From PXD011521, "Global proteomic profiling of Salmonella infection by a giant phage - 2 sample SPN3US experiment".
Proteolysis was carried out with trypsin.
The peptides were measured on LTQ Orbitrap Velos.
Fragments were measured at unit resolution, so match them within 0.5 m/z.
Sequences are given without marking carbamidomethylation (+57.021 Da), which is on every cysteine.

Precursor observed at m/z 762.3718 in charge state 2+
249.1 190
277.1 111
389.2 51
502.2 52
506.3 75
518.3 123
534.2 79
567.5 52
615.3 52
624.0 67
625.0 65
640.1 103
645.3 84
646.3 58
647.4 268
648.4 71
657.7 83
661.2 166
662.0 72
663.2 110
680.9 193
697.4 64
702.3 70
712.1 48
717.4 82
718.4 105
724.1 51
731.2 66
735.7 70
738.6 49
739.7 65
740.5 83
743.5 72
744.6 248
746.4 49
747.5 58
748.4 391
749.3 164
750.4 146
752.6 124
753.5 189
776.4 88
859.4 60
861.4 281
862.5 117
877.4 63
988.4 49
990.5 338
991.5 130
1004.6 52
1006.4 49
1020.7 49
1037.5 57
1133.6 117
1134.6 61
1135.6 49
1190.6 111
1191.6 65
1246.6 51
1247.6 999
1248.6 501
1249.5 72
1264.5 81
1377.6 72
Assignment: YLGGE[+14.0157]ELTEEEIK
Chance of being right: 75%
Could also be: YLGGEE[+14.0157]LTEEEIK - 15%
Peak labels, taking the likeliest candidate: y11 (1247.6), y11+i (1248.6), y6 (748.4), y8 (990.5), y7 (861.4), y5 (647.4), y12^2 (680.9), a2 (249.1), precursor-18^2 (753.5), y6+i (749.3), y8+i (991.5), y4 (518.3), y9 (1133.6), y7+i (862.5), y10 (1190.6), b2 (277.1), b6 (663.2), b7 (776.4), b6-18 (645.3), b11 (1264.5), b5 (534.2), a5 (506.3), b12 (1377.6), y5+i (648.4), y10+i (1191.6), b8 (877.4), y9+i (1134.6), b8-18 (859.4), y11-18^2 (615.3), y9^2 (567.5), b11-18 (1246.6), y3 (389.2), b9 (1006.4), b9-18 (988.4)